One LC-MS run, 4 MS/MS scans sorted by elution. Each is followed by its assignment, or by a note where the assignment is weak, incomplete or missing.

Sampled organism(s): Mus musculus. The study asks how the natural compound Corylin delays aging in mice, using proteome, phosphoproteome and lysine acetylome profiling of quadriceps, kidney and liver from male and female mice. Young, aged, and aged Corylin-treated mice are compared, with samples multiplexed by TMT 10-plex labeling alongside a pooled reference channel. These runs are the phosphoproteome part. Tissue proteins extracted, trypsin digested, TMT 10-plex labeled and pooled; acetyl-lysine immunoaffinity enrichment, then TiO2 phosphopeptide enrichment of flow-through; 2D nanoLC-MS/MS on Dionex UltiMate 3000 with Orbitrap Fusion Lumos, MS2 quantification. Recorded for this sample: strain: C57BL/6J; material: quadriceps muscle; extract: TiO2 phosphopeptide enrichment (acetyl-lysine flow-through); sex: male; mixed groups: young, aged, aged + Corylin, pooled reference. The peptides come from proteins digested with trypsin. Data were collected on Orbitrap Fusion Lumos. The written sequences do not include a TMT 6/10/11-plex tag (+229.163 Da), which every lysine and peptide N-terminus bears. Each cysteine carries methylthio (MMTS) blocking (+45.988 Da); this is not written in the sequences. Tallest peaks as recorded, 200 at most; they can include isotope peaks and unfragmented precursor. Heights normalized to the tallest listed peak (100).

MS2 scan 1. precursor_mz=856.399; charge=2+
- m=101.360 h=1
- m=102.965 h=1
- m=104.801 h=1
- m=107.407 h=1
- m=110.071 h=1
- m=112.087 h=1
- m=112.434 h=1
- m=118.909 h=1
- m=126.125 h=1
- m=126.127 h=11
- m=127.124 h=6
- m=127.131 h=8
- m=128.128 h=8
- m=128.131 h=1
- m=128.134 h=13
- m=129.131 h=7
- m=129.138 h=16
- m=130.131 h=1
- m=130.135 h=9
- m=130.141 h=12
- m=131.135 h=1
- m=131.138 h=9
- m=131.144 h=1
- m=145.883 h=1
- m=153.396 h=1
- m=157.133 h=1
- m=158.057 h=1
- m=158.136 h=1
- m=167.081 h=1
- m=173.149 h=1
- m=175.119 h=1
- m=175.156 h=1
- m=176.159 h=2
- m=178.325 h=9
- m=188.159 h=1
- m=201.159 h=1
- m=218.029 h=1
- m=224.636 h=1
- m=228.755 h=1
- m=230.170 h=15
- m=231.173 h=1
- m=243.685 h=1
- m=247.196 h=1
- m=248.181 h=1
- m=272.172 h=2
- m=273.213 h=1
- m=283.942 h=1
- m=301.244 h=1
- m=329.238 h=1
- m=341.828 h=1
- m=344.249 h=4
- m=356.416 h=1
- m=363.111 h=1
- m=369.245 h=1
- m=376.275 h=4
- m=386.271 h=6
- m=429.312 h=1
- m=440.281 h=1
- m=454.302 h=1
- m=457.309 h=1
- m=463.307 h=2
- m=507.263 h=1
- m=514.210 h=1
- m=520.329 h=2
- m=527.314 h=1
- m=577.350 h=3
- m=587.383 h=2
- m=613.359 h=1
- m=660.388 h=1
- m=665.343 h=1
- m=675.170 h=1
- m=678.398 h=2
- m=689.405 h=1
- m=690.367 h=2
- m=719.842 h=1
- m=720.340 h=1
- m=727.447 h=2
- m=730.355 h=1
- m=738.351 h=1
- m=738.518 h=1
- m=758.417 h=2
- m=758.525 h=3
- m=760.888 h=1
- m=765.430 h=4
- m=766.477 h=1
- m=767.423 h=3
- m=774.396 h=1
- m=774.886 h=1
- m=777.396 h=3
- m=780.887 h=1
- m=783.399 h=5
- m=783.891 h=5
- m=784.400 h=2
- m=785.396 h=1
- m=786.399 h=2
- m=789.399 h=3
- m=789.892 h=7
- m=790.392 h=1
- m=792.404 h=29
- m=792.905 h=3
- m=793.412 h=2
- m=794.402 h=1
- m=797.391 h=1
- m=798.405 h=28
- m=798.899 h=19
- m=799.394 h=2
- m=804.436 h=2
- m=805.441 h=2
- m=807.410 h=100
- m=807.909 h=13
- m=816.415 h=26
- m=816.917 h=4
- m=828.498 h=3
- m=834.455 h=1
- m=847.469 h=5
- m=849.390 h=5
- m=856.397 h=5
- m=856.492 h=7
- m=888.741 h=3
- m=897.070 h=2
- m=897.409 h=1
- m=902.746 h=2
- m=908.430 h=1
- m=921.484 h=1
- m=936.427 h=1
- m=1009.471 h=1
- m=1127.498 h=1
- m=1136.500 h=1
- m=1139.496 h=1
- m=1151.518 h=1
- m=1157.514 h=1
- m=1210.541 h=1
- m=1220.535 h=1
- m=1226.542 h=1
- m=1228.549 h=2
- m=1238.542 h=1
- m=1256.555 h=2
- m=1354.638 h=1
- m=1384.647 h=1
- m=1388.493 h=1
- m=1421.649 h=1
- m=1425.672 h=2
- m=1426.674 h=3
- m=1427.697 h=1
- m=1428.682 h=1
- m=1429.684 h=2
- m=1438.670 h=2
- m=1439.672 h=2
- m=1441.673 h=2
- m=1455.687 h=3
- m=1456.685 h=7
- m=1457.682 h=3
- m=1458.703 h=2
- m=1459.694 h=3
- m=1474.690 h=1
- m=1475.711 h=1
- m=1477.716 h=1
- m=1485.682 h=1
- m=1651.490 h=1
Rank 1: RASCSS[+79.9663]STGGSK (prob. 75%); RASCS[+79.9663]SSTGGSK (prob. 20%)
Peak identities under the best match: 112.087: imm. R-NH3, 126.125: reporter, 126.127: reporter, 127.124: reporter, 127.131: reporter, 128.128: reporter, 128.131: reporter, 128.134: reporter, 129.131: reporter, 129.138: reporter, 130.131: reporter, 130.135: reporter, 130.141: reporter, 131.135: reporter, 131.138: reporter, 131.144: reporter, 230.170: cleaved tag, 231.173: cleaved tag 13C, 376.275: y1, 386.271: b1, 429.312: a2, 440.281: b2-NH3, 457.309: b2, 463.307: y2, 520.329: y3, 527.314: b3-NH3, 577.350: y4, 660.388: y5-H2O, 678.398: y5, 765.430: y6, 807.410: precursor-H3PO4^2, 807.909: precursor-H3PO4^2 13C, 834.455: y7-H3PO4, 849.390: b6-H3PO4, 856.397: precursor^2, 921.484: y8-H3PO4, 936.427: b7-H3PO4, 1151.518: b10-H3PO4, 1157.514: y10-H3PO4, 1228.549: y11-H3PO4, 1238.542: b11-H3PO4

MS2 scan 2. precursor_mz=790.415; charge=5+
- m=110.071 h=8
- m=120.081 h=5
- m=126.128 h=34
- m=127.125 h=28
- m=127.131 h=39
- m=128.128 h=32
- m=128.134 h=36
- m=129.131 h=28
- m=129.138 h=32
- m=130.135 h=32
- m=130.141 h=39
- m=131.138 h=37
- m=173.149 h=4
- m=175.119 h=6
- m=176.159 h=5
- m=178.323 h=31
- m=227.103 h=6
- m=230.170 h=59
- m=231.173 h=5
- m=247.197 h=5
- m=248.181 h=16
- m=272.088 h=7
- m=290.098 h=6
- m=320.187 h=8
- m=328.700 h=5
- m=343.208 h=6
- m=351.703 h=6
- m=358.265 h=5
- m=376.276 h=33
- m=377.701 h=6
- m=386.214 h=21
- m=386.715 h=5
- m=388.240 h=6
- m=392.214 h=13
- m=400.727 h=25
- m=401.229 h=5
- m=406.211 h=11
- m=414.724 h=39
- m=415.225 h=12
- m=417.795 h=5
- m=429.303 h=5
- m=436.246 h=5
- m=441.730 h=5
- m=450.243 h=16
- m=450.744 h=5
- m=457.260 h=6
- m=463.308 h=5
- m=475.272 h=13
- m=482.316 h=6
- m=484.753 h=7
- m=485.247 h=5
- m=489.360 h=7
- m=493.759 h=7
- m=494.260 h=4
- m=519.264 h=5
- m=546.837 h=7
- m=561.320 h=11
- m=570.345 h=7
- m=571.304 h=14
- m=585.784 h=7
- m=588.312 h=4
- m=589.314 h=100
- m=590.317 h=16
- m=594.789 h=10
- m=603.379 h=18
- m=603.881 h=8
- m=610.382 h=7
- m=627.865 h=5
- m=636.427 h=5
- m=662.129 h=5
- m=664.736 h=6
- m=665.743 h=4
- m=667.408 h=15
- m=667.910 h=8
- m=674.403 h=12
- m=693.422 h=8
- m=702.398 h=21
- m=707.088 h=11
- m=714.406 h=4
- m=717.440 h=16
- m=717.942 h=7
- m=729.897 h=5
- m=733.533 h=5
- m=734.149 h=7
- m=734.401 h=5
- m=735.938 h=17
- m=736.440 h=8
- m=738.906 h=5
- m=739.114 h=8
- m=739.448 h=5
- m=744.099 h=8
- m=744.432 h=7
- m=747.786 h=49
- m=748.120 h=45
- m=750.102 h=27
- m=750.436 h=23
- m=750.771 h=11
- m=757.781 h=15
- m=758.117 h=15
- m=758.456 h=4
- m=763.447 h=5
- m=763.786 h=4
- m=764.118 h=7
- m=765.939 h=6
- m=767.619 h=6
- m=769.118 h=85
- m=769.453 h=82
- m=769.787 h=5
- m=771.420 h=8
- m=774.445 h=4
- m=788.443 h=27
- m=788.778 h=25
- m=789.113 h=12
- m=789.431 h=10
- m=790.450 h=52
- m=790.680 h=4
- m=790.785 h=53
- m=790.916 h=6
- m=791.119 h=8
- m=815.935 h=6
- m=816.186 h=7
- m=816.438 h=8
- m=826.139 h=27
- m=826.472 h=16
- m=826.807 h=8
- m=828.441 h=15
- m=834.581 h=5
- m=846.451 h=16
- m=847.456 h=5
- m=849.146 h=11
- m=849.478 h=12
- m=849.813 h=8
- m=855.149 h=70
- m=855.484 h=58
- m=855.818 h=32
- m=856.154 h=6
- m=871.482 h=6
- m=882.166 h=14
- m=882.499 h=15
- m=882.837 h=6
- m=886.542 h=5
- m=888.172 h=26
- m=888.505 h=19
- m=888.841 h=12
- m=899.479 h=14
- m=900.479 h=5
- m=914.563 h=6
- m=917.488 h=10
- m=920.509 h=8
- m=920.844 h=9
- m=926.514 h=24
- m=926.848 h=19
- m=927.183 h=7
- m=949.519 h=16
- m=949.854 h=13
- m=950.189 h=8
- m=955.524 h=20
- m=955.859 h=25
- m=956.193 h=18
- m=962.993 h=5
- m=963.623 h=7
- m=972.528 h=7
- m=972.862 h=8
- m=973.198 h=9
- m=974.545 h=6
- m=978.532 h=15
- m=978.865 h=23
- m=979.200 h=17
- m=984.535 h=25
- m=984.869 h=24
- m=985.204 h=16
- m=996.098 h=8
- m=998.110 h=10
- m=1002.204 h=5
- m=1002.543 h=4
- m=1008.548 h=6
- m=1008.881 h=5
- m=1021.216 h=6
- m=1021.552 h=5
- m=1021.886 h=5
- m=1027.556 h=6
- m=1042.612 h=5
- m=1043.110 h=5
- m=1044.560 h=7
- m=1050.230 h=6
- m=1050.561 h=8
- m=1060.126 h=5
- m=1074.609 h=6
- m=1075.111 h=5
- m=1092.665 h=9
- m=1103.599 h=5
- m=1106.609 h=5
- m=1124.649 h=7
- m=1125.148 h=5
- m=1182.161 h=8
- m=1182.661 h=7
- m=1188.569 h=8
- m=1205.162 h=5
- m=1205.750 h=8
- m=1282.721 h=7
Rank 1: TGSNIS[+79.9663]GASSDVSLDEQYKHQLEETKK (prob. 80%); TGSNISGAS[+79.9663]SDVSLDEQYKHQLEETKK (prob. 15%)
Peak identities under the best match: 110.071: imm. H, 126.128: reporter, 127.125: reporter, 127.131: reporter, 128.128: reporter, 128.134: reporter, 129.131: reporter, 129.138: reporter, 130.135: reporter, 130.141: reporter, 131.138: reporter, 230.170: cleaved tag, 231.173: cleaved tag 13C, 272.088: int. SSD-H2O, 290.098: int. SSD, 358.265: y1-H2O, 376.276: y1, 388.240: b2, 417.795: y3^2, 457.260: b3-H2O, 475.272: b3, 482.316: y4^2, 546.837: y5^2, 561.320: a4, 571.304: b4-H2O, 589.314: b4, 590.317: b4 13C, 603.379: y6^2, 603.881: y6^2 13C, 667.408: y7^2, 667.910: y7^2 13C, 674.403: a5, 702.398: b5, 707.088: y11^3, 733.533: y2, 735.938: y8^2, 736.440: y8^2 13C, 750.102: y12^3, 750.436: y12^3 13C, 750.771: y12^3 13C2, 771.420: b6-H3PO4, 788.443: y13^3, 788.778: y13^3 13C, 789.113: y13^3 13C2, 826.139: y14^3, 826.472: y14^3 13C, 826.807: y14^3 13C2, 828.441: b7-H3PO4, 834.581: y3, 855.149: y15^3, 855.484: y15^3 13C, 855.818: y15^3 13C2, 856.154: y15^3 13C3, 888.172: y16^3, 888.505: y16^3 13C, 888.841: y16^3 13C2, 899.479: b8-H3PO4, 900.479: b8-H3PO4 13C, 914.563: y9^2, 926.514: y17^3, 926.848: y17^3 13C, 927.183: y17^3 13C2, 955.524: y18^3, 955.859: y18^3 13C, 956.193: y18^3 13C2, 963.623: y4, 984.535: y19^3, 984.869: y19^3 13C, 985.204: y19^3 13C2, 996.098: y10^2, 1060.126: y11^2, 1092.665: y5, 1124.649: y12^2, 1125.148: y12^2 13C, 1182.161: y13^2, 1182.661: y13^2 13C, 1188.569: b11-H3PO4, 1205.750: y6

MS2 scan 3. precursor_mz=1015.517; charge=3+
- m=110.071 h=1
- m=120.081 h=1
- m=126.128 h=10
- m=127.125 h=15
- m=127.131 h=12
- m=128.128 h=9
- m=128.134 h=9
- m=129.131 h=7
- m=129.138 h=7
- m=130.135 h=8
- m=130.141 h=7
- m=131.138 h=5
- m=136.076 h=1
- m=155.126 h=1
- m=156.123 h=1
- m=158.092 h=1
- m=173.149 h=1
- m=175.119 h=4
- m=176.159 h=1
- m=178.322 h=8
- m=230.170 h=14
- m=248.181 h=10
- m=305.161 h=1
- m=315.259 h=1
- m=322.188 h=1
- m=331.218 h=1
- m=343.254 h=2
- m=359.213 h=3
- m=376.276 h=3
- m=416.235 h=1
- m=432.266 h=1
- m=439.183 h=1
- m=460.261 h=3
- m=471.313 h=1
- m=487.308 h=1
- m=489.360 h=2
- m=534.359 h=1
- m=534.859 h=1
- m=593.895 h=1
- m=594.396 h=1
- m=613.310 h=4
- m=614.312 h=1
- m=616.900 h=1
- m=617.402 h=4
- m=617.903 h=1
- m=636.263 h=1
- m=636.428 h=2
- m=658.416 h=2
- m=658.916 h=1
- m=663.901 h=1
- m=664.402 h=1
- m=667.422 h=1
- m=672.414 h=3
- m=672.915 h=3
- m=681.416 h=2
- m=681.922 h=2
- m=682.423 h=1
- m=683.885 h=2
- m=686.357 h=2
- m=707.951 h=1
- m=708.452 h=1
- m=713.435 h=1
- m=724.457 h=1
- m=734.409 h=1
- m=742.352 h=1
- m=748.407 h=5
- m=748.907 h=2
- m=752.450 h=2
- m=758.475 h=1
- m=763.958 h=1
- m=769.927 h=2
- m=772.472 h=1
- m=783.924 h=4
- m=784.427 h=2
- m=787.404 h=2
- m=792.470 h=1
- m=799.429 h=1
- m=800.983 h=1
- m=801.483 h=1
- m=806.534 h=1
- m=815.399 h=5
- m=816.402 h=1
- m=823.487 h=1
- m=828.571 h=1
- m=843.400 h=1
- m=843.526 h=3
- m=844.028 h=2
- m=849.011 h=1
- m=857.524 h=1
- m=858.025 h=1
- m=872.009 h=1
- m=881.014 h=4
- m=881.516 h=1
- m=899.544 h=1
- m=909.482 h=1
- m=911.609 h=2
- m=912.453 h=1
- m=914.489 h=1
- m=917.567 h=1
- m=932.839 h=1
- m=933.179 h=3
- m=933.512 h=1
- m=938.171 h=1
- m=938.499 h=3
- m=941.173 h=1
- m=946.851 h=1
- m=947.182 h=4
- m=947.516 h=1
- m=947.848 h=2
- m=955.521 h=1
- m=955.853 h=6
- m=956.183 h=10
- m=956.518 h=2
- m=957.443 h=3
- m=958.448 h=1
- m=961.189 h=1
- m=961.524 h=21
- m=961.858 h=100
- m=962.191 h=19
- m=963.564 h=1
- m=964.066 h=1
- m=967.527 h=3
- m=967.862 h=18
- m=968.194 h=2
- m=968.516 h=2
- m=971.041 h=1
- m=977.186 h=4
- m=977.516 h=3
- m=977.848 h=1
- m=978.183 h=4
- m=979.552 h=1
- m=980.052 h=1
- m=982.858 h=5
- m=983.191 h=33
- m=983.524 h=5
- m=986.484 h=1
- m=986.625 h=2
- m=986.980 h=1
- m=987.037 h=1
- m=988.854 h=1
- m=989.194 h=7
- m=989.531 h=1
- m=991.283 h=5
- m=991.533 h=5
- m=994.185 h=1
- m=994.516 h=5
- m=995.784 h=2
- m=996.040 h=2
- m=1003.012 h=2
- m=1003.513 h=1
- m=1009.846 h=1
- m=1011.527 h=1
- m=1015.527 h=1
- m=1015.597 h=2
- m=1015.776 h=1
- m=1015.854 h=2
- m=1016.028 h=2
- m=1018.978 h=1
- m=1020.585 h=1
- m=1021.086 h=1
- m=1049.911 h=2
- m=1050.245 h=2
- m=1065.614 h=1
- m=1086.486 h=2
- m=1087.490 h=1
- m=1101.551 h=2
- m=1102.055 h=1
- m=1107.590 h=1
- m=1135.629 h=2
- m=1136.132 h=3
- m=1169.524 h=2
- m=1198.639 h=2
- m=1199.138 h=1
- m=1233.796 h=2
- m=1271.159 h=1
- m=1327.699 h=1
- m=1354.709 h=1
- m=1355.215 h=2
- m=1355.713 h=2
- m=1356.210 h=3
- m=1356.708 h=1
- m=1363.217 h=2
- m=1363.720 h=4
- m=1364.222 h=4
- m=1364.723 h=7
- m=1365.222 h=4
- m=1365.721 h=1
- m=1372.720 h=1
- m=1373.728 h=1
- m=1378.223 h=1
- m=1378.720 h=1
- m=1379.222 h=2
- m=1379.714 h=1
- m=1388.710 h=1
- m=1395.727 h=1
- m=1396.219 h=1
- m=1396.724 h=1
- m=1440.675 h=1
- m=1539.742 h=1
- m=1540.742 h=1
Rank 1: LQKT[+79.9663]RFEVTGLM[+15.9949]ENTEYQFR (prob. 80%); LQKTRFEVT[+79.9663]GLM[+15.9949]ENTEYQFR (prob. 5%)
Peak identities under the best match: 120.081: imm. F, 126.128: reporter, 127.125: reporter, 127.131: reporter, 128.128: reporter, 128.134: reporter, 129.131: reporter, 129.138: reporter, 130.135: reporter, 130.141: reporter, 131.138: reporter, 136.076: imm. Y, 158.092: y1-NH3, 175.119: y1, 230.170: cleaved tag, 305.161: y2-NH3, 315.259: a1, 322.188: y2, 343.254: b1, 471.313: b2, 534.359: b5-H3PO4^2, 534.859: b5-H3PO4^2 13C, 613.310: y4, 614.312: y4 13C, 672.414: b7-H3PO4^2, 672.915: b7-H3PO4^2 13C, 742.352: y5, 772.472: b9-H3PO4^2, 800.983: b10-H3PO4^2, 801.483: b10-H3PO4^2 13C, 828.571: b3, 843.400: y6, 857.524: b11-H3PO4^2, 858.025: b11-H3PO4^2 13C, 911.609: b4-H3PO4, 957.443: y7, 958.448: y7 13C, 982.858: precursor-H3PO4^3, 994.185: precursor-CH4SO^3, 1009.846: precursor-NH3^3, 1086.486: y8, 1087.490: y8 13C, 1169.524: y9-CH4SO, 1440.675: y12-CH4SO, 1539.742: y13-CH4SO, 1540.742: y13-CH4SO 13C

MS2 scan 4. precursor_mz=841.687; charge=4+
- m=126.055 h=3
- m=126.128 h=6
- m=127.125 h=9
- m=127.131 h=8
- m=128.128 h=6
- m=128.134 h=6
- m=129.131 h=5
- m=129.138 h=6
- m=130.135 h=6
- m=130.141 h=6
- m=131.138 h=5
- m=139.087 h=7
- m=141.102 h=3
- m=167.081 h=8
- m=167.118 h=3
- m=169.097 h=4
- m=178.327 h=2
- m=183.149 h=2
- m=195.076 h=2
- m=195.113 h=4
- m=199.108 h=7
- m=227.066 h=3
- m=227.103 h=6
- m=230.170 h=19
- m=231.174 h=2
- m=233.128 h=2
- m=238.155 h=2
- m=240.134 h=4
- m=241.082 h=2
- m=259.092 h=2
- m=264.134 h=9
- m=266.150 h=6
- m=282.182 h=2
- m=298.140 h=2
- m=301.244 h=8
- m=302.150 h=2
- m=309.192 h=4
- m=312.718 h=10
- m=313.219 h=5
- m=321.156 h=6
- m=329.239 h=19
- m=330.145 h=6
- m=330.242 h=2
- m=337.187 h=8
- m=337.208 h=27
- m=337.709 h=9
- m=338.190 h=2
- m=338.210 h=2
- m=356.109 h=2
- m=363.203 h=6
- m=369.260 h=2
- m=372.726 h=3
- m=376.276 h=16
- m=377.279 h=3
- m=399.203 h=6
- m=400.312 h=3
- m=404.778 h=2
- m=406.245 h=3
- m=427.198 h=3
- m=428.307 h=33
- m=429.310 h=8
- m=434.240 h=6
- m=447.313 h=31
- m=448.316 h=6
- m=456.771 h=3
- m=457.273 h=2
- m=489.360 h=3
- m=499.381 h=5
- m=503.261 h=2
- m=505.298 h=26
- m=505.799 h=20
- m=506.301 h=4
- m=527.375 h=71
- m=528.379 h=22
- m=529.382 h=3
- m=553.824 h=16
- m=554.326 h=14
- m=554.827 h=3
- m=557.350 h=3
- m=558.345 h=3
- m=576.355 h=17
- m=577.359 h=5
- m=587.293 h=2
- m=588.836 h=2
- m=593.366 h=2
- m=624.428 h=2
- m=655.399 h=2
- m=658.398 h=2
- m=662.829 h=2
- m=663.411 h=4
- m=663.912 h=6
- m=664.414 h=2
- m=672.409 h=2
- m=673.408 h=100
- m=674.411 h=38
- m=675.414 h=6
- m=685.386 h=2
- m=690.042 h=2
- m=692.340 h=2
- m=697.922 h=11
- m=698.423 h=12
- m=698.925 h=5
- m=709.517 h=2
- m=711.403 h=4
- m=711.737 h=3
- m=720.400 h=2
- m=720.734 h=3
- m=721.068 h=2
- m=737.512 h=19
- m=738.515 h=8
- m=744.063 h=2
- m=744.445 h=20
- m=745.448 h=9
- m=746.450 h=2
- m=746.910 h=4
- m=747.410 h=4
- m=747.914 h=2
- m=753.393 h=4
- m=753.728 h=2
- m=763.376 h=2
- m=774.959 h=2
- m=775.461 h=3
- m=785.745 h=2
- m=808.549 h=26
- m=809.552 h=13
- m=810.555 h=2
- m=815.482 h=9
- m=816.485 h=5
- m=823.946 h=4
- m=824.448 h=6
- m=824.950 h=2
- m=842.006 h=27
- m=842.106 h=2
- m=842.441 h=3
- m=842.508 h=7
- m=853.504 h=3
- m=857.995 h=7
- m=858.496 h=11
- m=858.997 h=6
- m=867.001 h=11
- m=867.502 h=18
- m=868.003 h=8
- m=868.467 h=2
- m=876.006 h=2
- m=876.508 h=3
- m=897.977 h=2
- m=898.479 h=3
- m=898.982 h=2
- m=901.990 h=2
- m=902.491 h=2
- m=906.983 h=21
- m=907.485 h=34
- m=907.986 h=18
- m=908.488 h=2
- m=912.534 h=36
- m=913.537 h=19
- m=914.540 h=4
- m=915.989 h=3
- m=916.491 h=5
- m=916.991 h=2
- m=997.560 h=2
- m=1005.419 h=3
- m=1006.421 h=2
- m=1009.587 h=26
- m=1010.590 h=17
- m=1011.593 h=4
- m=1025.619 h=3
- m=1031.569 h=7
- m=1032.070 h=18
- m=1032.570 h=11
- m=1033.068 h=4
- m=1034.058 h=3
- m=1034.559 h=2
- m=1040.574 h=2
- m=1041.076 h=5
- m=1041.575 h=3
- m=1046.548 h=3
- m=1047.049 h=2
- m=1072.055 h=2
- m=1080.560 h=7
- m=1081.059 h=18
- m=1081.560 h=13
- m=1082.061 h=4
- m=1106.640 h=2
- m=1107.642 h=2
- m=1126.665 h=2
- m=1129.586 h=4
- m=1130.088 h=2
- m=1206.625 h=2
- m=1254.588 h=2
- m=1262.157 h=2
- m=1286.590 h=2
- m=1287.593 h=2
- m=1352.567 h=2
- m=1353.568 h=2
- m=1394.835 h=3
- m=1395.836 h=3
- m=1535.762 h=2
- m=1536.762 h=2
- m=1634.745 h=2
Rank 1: VVVPIAPTYRS[+79.9663]PGPSPYS[+79.9663]PPPAAPEAK (prob. 65%); VVVPIAPTYRS[+79.9663]PGPS[+79.9663]PYSPPPAAPEAK (prob. 15%); VVVPIAPTYRS[+79.9663]PGPSPY[+79.9663]SPPPAAPEAK (prob. 15%)
Peak identities under the best match: 126.128: reporter, 127.125: reporter, 127.131: reporter, 128.128: reporter, 128.134: reporter, 129.131: reporter, 129.138: reporter, 130.135: reporter, 130.141: reporter, 131.138: reporter, 141.102: int. AP-CO, 167.118: int. PP-CO, 169.097: int. AP, 195.113: int. PP, 199.108: int. PT, 227.103: int. PE, 230.170: cleaved tag, 231.174: cleaved tag 13C, 240.134: int. PAA, 266.150: int. PPA, 282.182: int. PIA, 298.140: int. APE, 301.244: a1, 329.239: b1, 330.242: b1 13C, 337.187: int. PPAA, 337.208: y4^2, 337.709: y4^2 13C, 338.190: int. PPAA 13C, 338.210: y4^2 13C2, 363.203: int. PPPA, 372.726: y5^2, 376.276: y1, 377.279: y1 13C, 400.312: a2, 428.307: b2, 429.310: b2 13C, 434.240: int. PPPAA, 447.313: y2, 448.316: y2 13C, 456.771: y7^2, 457.273: y7^2 13C, 499.381: a3, 505.298: y8^2, 505.799: y8^2 13C, 506.301: y8^2 13C2, 527.375: b3, 528.379: b3 13C, 529.382: b3 13C2, 553.824: y9^2, 554.326: y9^2 13C, 554.827: y9^2 13C2, 558.345: y3-H2O, 576.355: y3, 577.359: y3 13C, 624.428: b4, 655.399: y4-H2O, 663.411: b10^2, 663.912: b10^2 13C, 664.414: b10^2 13C2, 673.408: y4, 674.411: y4 13C, 675.414: y4 13C2, 697.922: b11-H3PO4^2, 698.423: b11-H3PO4^2 13C, 698.925: b11-H3PO4^2 13C2, 709.517: a5, 737.512: b5, 738.515: b5 13C, 744.445: y5, 745.448: y5 13C, 746.450: y5 13C2, 746.910: b11^2, 747.410: b11^2 13C, 747.914: b11^2 13C2, 774.959: b13-H3PO4^2, 775.461: b13-H3PO4^2 13C, 808.549: b6, 809.552: b6 13C, 810.555: b6 13C2, 815.482: y6, 816.485: y6 13C, 823.946: b13^2, 824.448: b13^2 13C, 824.950: b13^2 13C2, 867.001: b15-H3PO4^2, 867.502: b15-H3PO4^2 13C, 868.003: b15-H3PO4^2 13C2, 906.983: b15-H2O^2, 907.485: b15-NH3^2, 907.986: b15-NH3^2 13C, 908.488: b15-NH3^2 13C2, 912.534: y7, 913.537: y7 13C, 914.540: y7 13C2, 915.989: b15^2, 916.491: b15^2 13C, 916.991: b15^2 13C2, 1009.587: y8, 1010.590: y8 13C, 1011.593: y8 13C2, 1080.560: b18-H3PO4^2, 1106.640: y9, 1107.642: y9 13C, 1394.835: b11-H3PO4, 1395.836: b11-H3PO4 13C